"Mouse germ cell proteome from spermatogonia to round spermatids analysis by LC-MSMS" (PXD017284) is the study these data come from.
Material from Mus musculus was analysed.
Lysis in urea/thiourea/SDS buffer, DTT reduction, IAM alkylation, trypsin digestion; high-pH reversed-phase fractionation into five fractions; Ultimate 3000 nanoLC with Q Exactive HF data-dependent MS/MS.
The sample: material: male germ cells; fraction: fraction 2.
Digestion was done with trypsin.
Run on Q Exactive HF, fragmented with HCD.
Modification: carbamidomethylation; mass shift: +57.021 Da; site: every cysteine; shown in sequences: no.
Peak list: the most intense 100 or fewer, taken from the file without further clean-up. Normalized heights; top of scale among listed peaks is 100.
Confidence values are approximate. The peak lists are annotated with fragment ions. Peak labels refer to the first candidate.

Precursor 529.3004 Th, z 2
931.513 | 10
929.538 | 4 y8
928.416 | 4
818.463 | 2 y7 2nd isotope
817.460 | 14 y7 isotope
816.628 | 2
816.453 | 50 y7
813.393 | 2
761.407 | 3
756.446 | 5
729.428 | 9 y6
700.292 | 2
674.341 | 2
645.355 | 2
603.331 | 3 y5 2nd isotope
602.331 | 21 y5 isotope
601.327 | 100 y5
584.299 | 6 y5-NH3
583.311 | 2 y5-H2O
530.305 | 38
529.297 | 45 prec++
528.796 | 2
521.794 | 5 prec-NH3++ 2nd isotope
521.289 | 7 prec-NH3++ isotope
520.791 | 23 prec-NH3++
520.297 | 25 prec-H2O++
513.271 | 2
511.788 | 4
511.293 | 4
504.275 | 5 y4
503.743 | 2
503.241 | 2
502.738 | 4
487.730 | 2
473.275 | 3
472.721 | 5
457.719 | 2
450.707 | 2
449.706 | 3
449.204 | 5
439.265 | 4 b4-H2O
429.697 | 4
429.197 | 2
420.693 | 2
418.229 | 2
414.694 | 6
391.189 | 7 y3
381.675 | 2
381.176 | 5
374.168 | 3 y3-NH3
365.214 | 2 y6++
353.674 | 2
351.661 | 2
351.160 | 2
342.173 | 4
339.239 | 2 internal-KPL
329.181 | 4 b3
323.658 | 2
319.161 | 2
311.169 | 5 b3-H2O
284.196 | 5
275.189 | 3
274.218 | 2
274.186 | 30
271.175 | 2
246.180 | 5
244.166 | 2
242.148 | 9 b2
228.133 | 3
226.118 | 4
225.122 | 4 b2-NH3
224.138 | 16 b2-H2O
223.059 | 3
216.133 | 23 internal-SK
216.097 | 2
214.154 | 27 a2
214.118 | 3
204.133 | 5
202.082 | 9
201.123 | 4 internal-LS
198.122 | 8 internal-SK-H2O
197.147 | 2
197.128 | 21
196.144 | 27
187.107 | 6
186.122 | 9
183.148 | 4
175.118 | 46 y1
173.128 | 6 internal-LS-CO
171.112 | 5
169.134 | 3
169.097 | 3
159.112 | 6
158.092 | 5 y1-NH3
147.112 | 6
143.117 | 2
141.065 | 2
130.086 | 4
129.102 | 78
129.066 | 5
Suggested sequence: QLSKPLSER, probability 99%
Modifications: none | Calculated mass: 1056.5928 Da | Precursor error: -6.2 ppm | Bond coverage: 7 of 8 | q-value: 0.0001 | Source protein: Phosphofurin acidic cluster sorting protein 1 (Pacs1, Q8K212) | Protein's organism: Mus musculus | Observed mass: 1056.586 Da | Residues whose order the peaks leave open: S7-E8